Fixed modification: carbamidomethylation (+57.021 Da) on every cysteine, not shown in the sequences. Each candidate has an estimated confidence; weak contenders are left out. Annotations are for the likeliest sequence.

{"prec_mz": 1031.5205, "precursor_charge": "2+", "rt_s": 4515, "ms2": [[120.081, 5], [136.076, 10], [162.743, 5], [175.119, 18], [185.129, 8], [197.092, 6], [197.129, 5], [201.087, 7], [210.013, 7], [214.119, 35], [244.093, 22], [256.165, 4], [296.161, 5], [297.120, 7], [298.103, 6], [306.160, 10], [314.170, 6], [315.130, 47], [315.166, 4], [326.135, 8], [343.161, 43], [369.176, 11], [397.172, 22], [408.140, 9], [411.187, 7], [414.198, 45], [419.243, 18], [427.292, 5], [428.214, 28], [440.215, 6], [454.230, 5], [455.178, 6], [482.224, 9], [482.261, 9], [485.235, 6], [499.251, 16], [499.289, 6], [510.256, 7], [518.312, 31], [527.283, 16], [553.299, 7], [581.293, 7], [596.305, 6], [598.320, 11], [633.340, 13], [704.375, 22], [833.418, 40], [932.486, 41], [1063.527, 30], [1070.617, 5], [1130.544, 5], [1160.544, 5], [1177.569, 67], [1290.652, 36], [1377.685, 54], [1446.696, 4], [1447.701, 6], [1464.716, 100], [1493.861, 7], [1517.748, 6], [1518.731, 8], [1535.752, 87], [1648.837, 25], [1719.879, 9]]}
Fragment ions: 175.119 y1, 185.129 int. AL, 197.092 b2-NH3, 201.087 int. EA, 214.119 b2, 244.093 int. NE, 256.165 int. ALA, 296.161 int. EAL-H2O, 297.120 int. NEA-H2O, 306.160 y2, 314.170 int. EAL, 315.130 int. NEA, 315.166 a3, 326.135 b3-NH3, 343.161 b3, 397.172 b4-NH3, 414.198 b4, 419.243 y3, 428.214 int. NEAL, 499.289 a5, 510.256 b5-NH3, 518.312 y4, 527.283 b5, 581.293 b6-NH3, 598.320 b6, 633.340 y5, 704.375 y6, 833.418 y7, 932.486 y8, 1063.527 y9, 1130.544 b11, 1160.544 y10-NH3, 1177.569 y10, 1290.652 y11, 1377.685 y12, 1446.696 y13-H2O, 1447.701 y13-NH3, 1464.716 y13, 1517.748 y14-H2O, 1518.731 y14-NH3, 1535.752 y14, 1648.837 y15, 1719.879 y16
Peptide matches:
1. VNEALASSLNMVEADVLMR	confident, 99%
Mods: none; Chemical formula: C86H148N24O30S2; Calculated monoisotopic mass: 2061.0235 Da; Share of listed intensity explained: 87%; Bond coverage: 17 of 18; Source protein: Protein FAM151A-like (LOC116290934, A0A6P8HDZ8); Protein positions: 57-75; Neutral mass: 2061.026 Da; Order not fixed by the main ion series: V1-N2

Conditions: The sample was obtained from Actinia fragacea. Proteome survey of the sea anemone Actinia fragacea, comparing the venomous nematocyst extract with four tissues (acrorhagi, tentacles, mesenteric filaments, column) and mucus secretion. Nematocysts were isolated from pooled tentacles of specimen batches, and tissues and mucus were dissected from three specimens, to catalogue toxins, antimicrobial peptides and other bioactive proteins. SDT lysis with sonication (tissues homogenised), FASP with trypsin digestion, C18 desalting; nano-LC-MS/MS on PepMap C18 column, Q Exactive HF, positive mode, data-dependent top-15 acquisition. Experimental condition: extract: SDT buffer protein extract, trypsin digest. The proteins were cleaved with trypsin. Fragmentation by HCD; spectra measured on Q Exactive HF.